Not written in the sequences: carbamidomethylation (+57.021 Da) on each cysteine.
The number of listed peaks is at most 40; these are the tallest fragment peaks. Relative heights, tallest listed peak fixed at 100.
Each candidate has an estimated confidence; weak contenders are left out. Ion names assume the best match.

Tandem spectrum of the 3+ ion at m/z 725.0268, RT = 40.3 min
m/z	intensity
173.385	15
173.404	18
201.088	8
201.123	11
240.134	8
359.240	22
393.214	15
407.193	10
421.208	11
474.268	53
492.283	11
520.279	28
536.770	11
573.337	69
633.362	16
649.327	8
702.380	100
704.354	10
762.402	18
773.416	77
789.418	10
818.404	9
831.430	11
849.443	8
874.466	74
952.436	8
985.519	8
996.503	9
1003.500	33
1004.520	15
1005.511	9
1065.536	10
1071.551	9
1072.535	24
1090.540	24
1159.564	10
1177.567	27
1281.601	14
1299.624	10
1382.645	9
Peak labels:
- y3 +ALR, 359.240
- y4 +D, 474.268
- y5 +V, 573.337
- y6 +E, 702.380
- y7 +A, 773.416
- y8 +T, 874.466
- y9 +Q[Deamidated], 1003.500
- y10 +S, 1090.540
- y11 +S, 1177.567
- b2 +LS, 201.123
- b4 +GY, 421.208
- b5 +V, 520.279
- b6 +L, 633.362
- b7 +E, 762.402
- b8 +S, 849.443
- b9 +F, 996.503
- b12 +SSQ[Deamidated], 1299.624
- y10-H2O, 1072.535
- y10-H2O²⁺, 536.770
- y11-H2O, 1159.564
- y15-H2O²⁺, 818.404
- b3-H2O, 240.134
- b8-H2O, 831.430
- b10-H2O, 1065.536
- b12-H2O, 1281.601
- b13-H2O, 1382.645
- a4, 393.214
- a5, 492.283
- int AE, 201.088
- int SGYV, 407.193
Top candidate: LSGYVLESFSSQ[Deamidated]TAEVDALR, 0.99
Modifications: deamidation on Q12
Formula: C95H149N23O35
Calculated monoisotopic mass: 2172.0586 Da
Error: -0.0 ppm
Matched intensity: 87%
Backbone bonds with an ion: 15 of 19
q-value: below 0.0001
Protein: Bacterial extracellular solute-binding protein (FEAC_02050, A0A0D8FX36)
Taxon: Ferrimicrobium acidiphilum
Order not fixed by the main ion series: L1-S2, G3-Y4, A18-R20

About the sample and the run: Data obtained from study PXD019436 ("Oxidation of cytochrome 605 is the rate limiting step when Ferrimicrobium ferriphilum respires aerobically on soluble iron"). Species sampled: Ferrimicrobium acidiphilum DSM 19497. The enzyme used for digestion was trypsin. Instrument: Orbitrap Fusion; fragmentation: HCD.